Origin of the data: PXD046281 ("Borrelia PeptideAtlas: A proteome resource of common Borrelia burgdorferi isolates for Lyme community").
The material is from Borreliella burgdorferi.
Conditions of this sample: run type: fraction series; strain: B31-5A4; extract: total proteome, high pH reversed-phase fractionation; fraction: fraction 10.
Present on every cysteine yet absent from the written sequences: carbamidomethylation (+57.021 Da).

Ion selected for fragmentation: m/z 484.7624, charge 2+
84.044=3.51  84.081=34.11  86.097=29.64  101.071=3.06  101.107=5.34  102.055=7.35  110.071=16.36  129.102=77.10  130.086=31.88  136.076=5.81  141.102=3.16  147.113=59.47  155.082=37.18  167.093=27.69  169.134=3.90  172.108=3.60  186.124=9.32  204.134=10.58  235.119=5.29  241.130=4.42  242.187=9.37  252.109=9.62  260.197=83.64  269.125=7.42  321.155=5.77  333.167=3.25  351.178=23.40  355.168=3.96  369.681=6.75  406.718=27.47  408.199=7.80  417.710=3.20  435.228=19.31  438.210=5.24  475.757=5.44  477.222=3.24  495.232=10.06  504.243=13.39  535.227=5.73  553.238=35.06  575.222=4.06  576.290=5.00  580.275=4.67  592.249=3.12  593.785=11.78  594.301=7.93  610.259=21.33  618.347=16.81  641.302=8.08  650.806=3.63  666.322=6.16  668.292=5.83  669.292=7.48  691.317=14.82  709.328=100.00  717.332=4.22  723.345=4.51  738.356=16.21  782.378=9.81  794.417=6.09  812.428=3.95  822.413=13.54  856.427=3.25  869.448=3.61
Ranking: none found